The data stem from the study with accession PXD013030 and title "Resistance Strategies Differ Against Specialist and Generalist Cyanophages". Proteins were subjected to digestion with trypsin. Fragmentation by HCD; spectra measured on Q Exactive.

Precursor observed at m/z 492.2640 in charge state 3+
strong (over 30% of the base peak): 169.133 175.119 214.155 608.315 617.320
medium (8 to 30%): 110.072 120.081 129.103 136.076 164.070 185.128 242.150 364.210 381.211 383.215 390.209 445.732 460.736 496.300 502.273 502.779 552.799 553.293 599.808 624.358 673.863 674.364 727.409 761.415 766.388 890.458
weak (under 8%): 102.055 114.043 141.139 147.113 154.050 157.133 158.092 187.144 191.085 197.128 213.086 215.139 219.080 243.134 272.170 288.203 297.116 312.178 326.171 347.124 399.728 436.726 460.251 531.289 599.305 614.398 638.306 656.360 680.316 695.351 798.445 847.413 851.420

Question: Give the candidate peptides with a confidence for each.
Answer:
1. [Carbamidomethyl]-AIETLEHQLAHR (85%)
2. other (15%)

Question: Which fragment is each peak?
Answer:
- y1, 175.12
- y2, 312.18
- y3, 383.22
- y4, 496.30
- y5, 624.36
- y6, 761.42
- y6²⁺, 381.21
- y7, 890.46
- y7²⁺, 445.73
- y8²⁺, 502.27
- y9²⁺, 552.80
- y10²⁺, 617.32
- y11²⁺, 673.86
- b2, 242.15
- b7, 851.42
- y1-NH3, 158.09
- y7-H2O²⁺, 436.73
- y10-H2O²⁺, 608.32
- a2, 214.16
- internal LA-CO, 157.13
- internal LA, 185.13
- internal TL-CO, 187.14
- internal TL-H2O, 197.13
- internal TL, 215.14
- internal IE, 243.13
- immonium E, 102.06
- immonium H, 110.07
- y8²⁺ isotope, 502.78
- y11²⁺ isotope, 674.36

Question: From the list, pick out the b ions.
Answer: b2 and b7.